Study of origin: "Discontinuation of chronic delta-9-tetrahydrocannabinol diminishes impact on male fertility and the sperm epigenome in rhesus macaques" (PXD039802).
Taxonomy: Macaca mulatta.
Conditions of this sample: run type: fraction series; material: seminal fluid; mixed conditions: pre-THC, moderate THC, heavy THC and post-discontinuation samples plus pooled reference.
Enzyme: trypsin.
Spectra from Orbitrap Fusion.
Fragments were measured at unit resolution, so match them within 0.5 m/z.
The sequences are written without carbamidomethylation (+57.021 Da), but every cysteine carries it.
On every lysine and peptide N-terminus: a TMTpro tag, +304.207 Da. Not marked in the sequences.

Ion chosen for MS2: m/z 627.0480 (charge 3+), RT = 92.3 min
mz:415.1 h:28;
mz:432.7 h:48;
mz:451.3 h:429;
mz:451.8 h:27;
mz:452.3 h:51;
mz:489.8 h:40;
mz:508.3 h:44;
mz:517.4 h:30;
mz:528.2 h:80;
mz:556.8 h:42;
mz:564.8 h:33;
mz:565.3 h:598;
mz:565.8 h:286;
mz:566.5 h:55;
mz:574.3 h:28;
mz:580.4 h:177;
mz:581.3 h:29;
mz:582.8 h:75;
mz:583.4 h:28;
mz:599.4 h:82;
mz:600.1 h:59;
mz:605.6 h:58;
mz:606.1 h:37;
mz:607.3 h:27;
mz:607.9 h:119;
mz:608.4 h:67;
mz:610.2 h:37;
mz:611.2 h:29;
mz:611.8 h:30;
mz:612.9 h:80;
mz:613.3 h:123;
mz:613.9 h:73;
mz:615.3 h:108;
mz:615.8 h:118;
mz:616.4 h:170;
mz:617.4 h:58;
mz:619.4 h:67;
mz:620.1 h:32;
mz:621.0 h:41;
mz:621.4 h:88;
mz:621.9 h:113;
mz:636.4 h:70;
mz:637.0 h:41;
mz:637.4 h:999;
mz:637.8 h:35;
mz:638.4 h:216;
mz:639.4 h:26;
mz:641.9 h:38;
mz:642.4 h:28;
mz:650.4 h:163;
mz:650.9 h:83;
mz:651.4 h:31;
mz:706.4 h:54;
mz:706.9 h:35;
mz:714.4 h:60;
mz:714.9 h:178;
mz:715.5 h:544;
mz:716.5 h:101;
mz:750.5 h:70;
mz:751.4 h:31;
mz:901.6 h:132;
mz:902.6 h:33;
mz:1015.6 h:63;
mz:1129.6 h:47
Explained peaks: 451.3 [y1] | 580.4 [y2] | 637.4 [y3] | 750.5 [y4] | 432.7 [y5++] | 489.8 [y6++] | 582.8 [y7++] | 517.4 [b2] | 616.4 [b3] | 715.5 [b4] | 901.6 [b5] | 1015.6 [b6] | 508.3 [b6++] | 1129.6 [b7] | 565.3 [b7++] | 621.9 [b8++] | 650.4 [b9++] | 714.9 [b10++] | 619.4 [y3-H2O] | 599.4 [b3-NH3] | 613.3 [b8-H2O++ or b8-NH3++] | 621.4 [parent-H2O+++] | 581.3 [y2 M+1] | 617.4 [b3 M+1] | 716.5 [b4 M+1] | 751.4 [y4 M+1] | 902.6 [b5 M+1]
Call: VIVVWNNIGEK 99%
PTMs: only the fixed ones; Calculated mass: 1878.1224 Da; Measured neutral mass: 1878.122 Da; Order not fixed by the main ion series: V1-I2